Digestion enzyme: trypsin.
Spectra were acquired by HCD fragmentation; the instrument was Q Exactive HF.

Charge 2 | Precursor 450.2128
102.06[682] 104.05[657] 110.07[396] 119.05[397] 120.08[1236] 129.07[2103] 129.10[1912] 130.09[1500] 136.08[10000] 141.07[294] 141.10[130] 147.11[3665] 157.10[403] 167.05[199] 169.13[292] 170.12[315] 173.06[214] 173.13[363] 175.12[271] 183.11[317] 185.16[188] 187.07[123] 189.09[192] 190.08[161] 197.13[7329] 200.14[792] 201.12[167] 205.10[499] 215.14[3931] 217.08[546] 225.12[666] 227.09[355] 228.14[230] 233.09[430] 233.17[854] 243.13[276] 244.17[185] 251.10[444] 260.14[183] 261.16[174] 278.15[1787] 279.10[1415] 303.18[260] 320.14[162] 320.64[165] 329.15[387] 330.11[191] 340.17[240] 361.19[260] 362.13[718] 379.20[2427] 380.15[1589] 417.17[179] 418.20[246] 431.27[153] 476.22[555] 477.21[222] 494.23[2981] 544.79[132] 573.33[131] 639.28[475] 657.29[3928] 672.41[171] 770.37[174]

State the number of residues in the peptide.
It contains 7 residues.

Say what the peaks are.
147.11 = y1 +K, 278.15 = y2 +M, 379.20 = y3 +T, 494.23 = y4 +D, 657.29 = y5 +Y, 329.15 = y5++, 243.13 = b2 +EI, 129.10 = y1-H2O, 130.09 = y1-NH3, 260.14 = y2-H2O, 361.19 = y3-H2O, 476.22 = y4-H2O, 639.28 = y5-H2O, 320.14 = y5-H2O++, 320.64 = y5-NH3++, 225.12 = b2-H2O, 102.06 = a1, 215.14 = a2, 189.09 = int(DT-CO), 205.10 = int(TM-CO), 217.08 = int(DT), 233.09 = int(TM), 251.10 = int(YD-CO), 279.10 = int(YD), 362.13 = int(YDT-H2O), 380.15 = int(YDT), 104.05 = imm M, 136.08 = imm Y

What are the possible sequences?
EIYDTMK 0.99